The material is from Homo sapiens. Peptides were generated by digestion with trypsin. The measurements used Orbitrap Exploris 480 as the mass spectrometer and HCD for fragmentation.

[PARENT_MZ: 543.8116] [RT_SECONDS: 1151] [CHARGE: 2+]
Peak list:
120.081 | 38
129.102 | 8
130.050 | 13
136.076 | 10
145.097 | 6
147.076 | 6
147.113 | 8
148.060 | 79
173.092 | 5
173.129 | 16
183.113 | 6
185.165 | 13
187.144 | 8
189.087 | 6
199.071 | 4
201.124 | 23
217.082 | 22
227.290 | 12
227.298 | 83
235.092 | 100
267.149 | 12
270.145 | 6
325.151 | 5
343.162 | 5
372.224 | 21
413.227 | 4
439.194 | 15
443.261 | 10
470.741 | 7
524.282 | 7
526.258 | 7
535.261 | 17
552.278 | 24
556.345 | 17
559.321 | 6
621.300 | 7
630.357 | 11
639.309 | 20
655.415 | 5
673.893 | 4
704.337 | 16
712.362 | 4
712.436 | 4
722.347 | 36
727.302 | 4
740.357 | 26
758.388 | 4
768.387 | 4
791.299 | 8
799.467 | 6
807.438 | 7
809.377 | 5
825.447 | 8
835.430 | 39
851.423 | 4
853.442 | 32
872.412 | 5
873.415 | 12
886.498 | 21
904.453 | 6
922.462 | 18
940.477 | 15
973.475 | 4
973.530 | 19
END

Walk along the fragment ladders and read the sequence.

A precursor at m/z 543.8116 with charge 2+ means a neutral mass of 1085.609 Da.

With water plus a proton (19.018) as the starting point, the y ladder from the C-terminus reads:
y1 147.113: +128.095 = K
y(n) 372.224: +225.111 = a gap consistent with P + Q
y(n) 443.261: +71.037 = A
y(n) 556.345: +113.084 = L/I
y(n) 655.415: +99.070 = V
y(n) 712.436: +57.021 = G
y(n) 799.467: +87.031 = S
y(n) 886.498: +87.031 = S
y(n) 973.530: +87.032 = S
From the last y ion up to MH+: 113.09 = L/I

That gives LSSSGVLA{225.111}K; these steps do not settle the rest. Each L may be isoleucine.

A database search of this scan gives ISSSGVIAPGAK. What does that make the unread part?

Gap 225.111 -> PGA (225.111)
Peptide mass: 1085.608 Da (calculated).

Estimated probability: 0.99
Fragment ions: 201.124 b2; 886.498 y10; 372.224 y4; 973.530 y11; 556.345 y6; 173.129 a2; 443.261 y5; 147.113 y1; 129.102 y1-H2O; 799.467 y9; 183.113 b2-H2O; 270.145 b3-H2O; 655.415 y7; 712.436 y8